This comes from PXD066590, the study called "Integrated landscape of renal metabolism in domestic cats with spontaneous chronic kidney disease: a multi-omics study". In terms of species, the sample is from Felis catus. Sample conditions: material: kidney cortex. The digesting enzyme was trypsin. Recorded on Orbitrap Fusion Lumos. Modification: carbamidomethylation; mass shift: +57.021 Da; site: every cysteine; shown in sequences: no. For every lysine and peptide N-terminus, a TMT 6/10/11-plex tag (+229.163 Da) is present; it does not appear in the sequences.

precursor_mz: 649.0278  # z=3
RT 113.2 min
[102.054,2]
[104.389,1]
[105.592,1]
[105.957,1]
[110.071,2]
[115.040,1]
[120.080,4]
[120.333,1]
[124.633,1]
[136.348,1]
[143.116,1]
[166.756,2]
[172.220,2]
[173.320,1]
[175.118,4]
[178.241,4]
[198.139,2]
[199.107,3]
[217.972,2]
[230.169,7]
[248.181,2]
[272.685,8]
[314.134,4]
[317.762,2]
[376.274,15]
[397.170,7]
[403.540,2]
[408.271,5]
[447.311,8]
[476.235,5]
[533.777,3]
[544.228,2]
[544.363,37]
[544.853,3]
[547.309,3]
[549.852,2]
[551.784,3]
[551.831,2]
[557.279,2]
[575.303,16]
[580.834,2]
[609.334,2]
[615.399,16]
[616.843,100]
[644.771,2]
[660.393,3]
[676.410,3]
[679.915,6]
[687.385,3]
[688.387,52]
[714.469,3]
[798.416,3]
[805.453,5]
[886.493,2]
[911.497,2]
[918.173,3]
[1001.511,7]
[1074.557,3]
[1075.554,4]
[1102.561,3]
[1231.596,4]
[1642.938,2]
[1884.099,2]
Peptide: DMVLPTDTEVAPAK 99%
Modified residues: only the fixed ones
Molecular formula: C80[13C]8H147N17[15N]2O27S
Precursor error: -1.4 ppm
Matched intensity: 48%
Bond coverage: 11 of 13
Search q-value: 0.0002
Protein: Microtubule-associated protein (MAP4, A0ABI8AQJ9)
Organism: Felis catus
Fragment annotation:
376.274,y1 +K
447.311,y2 +A
544.363,y3 +P
272.685,y3(2+)
615.399,y4 +A
714.469,y5 +V
476.235,b2 +DM
575.303,b3 +V
688.387,b4 +L
886.493,b6 +PT
1001.511,b7 +D
1102.561,b8 +T
1231.596,b9 +E
547.309,a3
660.393,a4
199.107,int(PT)
314.134,int(PTD)
102.054,E immonium
230.169,tag ion